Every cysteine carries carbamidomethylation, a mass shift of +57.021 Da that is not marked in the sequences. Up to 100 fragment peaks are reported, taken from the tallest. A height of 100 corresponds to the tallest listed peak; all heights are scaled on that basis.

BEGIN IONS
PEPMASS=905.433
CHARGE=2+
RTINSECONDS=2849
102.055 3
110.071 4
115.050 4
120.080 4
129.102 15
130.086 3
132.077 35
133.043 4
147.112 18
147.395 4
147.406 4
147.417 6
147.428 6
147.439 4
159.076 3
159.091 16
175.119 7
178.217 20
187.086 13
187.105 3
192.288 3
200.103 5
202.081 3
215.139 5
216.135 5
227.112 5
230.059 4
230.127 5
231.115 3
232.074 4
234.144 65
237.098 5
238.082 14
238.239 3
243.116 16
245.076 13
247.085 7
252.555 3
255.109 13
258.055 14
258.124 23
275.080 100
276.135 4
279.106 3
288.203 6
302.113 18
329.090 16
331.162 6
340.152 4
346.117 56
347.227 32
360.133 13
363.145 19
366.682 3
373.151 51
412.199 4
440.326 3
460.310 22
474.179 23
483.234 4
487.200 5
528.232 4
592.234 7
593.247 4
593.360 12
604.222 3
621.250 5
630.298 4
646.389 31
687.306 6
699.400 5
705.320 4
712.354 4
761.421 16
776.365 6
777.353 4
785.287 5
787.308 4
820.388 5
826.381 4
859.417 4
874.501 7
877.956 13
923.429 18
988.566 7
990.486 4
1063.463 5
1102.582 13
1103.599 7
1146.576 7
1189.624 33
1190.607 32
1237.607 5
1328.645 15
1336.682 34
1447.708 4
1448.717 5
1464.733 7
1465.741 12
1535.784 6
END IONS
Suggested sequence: NCAQFSNNLDWLISK (99%)
Chemical formula: C79H120N22O25S | Calculated monoisotopic mass: 1808.8516 Da | Intensity explained: 55% | Neutral mass: 1808.851 Da | Cleavage: one end was not made by the enzyme | Stretches of unproven order: N1-C2
Peaks accounted for: [(275.080, "b2"), (234.144, "y2"), (346.117, "b3"), (1336.682, "y11"), (1189.624, "y10"), (347.227, "y3"), (646.389, "y5"), (474.179, "b4"), (460.310, "y4"), (147.112, "y1"), (302.113, "int(DW)"), (329.090, "b3-NH3"), (761.421, "y6"), (159.091, "Imm-W"), (129.102, "y1-H2O"), (258.055, "b2-NH3"), (360.133, "int(CAQ)"), (1102.582, "y9"), (1465.741, "y12 isotope"), (874.501, "y7"), (1464.733, "y12"), (247.085, "a2"), (1103.599, "y9 isotope"), (1535.784, "y13"), (216.135, "y2-H2O"), (1448.717, "y12-NH3 isotope"), (200.103, "int(AQ)"), (621.250, "b5"), (1447.708, "y12-NH3"), (232.074, "int(CA)"), (120.080, "Imm-F"), (133.043, "Imm-C(cam)"), (593.247, "a5"), (276.135, "int(QF)"), (604.222, "b5-NH3"), (202.081, "int(SN)"), (130.086, "y1-NH3")]

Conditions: Experimental condition: run type: standard; material: synthetic tryptic peptide pool. Note that the data were acquired on Orbitrap Fusion ETD with HCD fragmentation. The peptides are synthetic standards.